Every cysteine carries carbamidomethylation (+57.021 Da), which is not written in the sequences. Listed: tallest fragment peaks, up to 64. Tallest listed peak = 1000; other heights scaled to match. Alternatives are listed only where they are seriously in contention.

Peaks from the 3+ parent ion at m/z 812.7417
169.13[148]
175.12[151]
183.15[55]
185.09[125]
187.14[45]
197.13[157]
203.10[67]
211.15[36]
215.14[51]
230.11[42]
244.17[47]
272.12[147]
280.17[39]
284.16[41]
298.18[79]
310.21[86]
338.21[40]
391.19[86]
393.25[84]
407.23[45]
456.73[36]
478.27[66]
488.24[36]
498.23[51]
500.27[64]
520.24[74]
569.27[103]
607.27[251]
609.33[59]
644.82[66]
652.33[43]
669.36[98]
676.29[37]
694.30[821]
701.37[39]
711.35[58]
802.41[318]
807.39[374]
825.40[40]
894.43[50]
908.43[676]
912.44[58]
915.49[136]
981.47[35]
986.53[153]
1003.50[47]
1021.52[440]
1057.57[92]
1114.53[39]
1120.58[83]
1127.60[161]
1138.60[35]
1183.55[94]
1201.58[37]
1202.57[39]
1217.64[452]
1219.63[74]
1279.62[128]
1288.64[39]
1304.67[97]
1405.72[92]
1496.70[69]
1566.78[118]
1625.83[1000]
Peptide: TTSPISTNTQTSPVLTISSETDR
Assignment confidence: confident
Alternatives: none close
PTMs: none; Elemental formula: C100H170N28O42; Calculated mass: 2435.2027 Da; Precursor error: +0.2 ppm; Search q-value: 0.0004; Precursor neutral mass: 2435.203 Da
Peak labels: 175.12: y1, 391.19: y3, 520.24: y4, 607.27: y5, 694.30: y6, 807.39: y7, 908.43: y8, 1021.52: y9, 1120.58: y10, 1217.64: y11, 609.33: y11(2+), 1304.67: y12, 1405.72: y13, 203.10: b2, 500.27: b5, 676.29: y6-18, 1003.50: y9-18, 185.09: b2-18, 272.12: b3-18, 1114.53: b11-18, 1201.58: b12-18, 1202.57: b12-17, 169.13: int. PV-28, 183.15: int. PI-28, 187.14: int. LT-28, 197.13: int. PV, 211.15: int. PI, 215.14: int. LT, 230.11: int. TQ, 280.17: int. SPI-18, 284.16: int. SPV, 298.18: int. SPI, 310.21: int. PVL

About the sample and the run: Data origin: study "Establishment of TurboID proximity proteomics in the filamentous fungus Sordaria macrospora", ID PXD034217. Taxon: Sordaria macrospora. The sample: material: mycelium; medium: Sordaria Westergaard's medium with 50 nM biotin and 40 mg/L arginine; time: 4 days growth; treatment: biotin boost 10 µM, 30 min; extract: biotin affinity purification (Strep-Tactin). The proteins were cleaved with trypsin. The instrument was Q Exactive HF. Where isotope peaks gave a fragment's charge, it was converted to its singly charged m/z.